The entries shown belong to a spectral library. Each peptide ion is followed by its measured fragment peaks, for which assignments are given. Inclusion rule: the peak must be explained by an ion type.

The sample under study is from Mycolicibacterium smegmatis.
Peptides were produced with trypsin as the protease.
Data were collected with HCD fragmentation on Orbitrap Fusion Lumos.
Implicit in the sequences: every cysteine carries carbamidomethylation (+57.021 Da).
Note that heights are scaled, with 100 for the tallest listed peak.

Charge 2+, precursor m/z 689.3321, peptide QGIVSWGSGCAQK
mz=129.102; intensity=4; id=y1-H2O
mz=147.112; intensity=8; id=y1
mz=159.091; intensity=5; id=immonium W
mz=168.076; intensity=15; id=b2-H2O
mz=186.086; intensity=33; id=b2
mz=187.107; intensity=6; id=VS internal
mz=271.175; intensity=10; id=a3
mz=275.170; intensity=6; id=y2
mz=281.160; intensity=15; id=b3-H2O
mz=282.144; intensity=25; id=b3-NH3
mz=299.170; intensity=94; id=b3
mz=346.207; intensity=8; id=y3
mz=380.228; intensity=17; id=b4-H2O
mz=381.212; intensity=11; id=b4-NH3
mz=398.238; intensity=7; id=b4
mz=447.198; intensity=3; id=y8(2+)
mz=467.260; intensity=4; id=b5-H2O
mz=468.244; intensity=12; id=b5-NH3
mz=506.237; intensity=6; id=y4
mz=540.249; intensity=2; id=y10(2+)
mz=563.258; intensity=15; id=y5
mz=650.290; intensity=19; id=y6
mz=680.324; intensity=82; id=precursor-H2O(2+)
mz=707.311; intensity=98; id=y7
mz=710.358; intensity=2; id=b7-H2O
mz=797.391; intensity=1; id=b8-H2O
mz=854.417; intensity=1; id=b9-H2O
mz=875.377; intensity=2; id=y8-H2O
mz=876.370; intensity=3; id=y8-NH3
mz=893.389; intensity=54; id=y8
mz=962.409; intensity=4; id=y9-H2O
mz=980.420; intensity=100; id=y9
mz=1014.441; intensity=3; id=b10-H2O
mz=1061.478; intensity=2; id=y10-H2O
mz=1062.466; intensity=1; id=y10-NH3
mz=1079.489; intensity=51; id=y10
mz=1085.477; intensity=5; id=b11-H2O
mz=1192.573; intensity=6; id=y11
mz=1213.539; intensity=4; id=b12-H2O
mz=1249.592; intensity=3; id=y12
How sure: 99%

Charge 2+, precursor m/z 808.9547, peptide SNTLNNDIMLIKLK
mz=147.112; intensity=28; id=y1
mz=202.081; intensity=81; id=b2
mz=242.185; intensity=29; id=y2-H2O
mz=260.196; intensity=57; id=y2
mz=285.118; intensity=79; id=b3-H2O
mz=303.129; intensity=89; id=b3
mz=358.213; intensity=17; id=IML internal
mz=388.291; intensity=72; id=y3
mz=398.202; intensity=23; id=b4-H2O
mz=501.375; intensity=46; id=y4
mz=614.455; intensity=18; id=y5
mz=657.895; intensity=18; id=y11(2+)
mz=745.498; intensity=48; id=y6
mz=800.442; intensity=44; id=precursor-NH3(2+)
mz=858.583; intensity=43; id=y7
mz=973.605; intensity=44; id=y8
mz=1087.648; intensity=52; id=y9
mz=1184.669; intensity=21; id=y10-NH3
mz=1201.694; intensity=100; id=y10
How sure: 99%